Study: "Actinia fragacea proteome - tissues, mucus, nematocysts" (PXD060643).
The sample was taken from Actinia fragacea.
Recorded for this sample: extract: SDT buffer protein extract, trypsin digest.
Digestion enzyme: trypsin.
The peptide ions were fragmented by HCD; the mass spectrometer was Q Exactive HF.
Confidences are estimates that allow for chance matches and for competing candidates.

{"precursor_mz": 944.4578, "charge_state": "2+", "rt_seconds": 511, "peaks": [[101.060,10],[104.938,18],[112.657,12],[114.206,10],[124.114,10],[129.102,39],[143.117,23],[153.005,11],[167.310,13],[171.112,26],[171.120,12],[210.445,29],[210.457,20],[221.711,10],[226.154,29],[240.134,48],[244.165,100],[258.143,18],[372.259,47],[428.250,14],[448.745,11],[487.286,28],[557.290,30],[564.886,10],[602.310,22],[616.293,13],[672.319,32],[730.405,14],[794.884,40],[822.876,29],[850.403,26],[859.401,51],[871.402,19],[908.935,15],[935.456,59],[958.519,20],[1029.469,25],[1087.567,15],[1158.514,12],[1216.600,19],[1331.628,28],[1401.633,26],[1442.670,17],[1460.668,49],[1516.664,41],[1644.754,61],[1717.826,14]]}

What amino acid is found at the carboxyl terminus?
K, that is, lysine.

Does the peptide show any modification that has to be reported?
No modifications to list.

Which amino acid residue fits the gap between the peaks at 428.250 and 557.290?
The residue mass of glutamate (E) is 129.043, which matches the gap of 129.040.

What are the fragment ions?
  244.17 y2 +PK
  372.26 y3 +K
  487.29 y4 +D
  602.31 y5 +D
  730.41 y6 +K
  958.52 y8 +VE
  1087.57 y9 +E
  1216.60 y10 +E
  1331.63 y11 +D
  1460.67 y12 +E
  794.88 y13++ +K
  859.40 y14++ +E
  908.94 y15++ +V
  171.11 b2 +AV
  428.25 b4 +EK
  557.29 b5 +E
  672.32 b6 +D
  1029.47 b9 +EEV
  1158.51 b10 +E
  1401.63 b12 +KD
  1516.66 b13 +D
  1644.75 b14 +K
  822.88 b14++
  871.40 b15++ +P
  129.10 y1-H2O
  226.15 y2-H2O
  1442.67 y12-H2O
  850.40 y14-H2O++
  143.12 a2
  935.46 precursor-H2O++
  240.13 int EK-H2O
  258.14 int EK

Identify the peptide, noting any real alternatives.
AVEKEDEEVEKDDKPK
How sure: very strong, 99%

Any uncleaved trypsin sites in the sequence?
Missed cleavage count: 2; located after K4 and K11.

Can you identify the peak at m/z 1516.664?
The ion b13 accounts for m/z 1516.664: the first 13 residues (AVEKEDEEVEKDD), charge 1+.

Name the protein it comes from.
Pollen-specific leucine-rich repeat extensin-like protein 3 (LOC116296508, A0A6P8I5X6, Actinia tenebrosa), residues 272 to 287.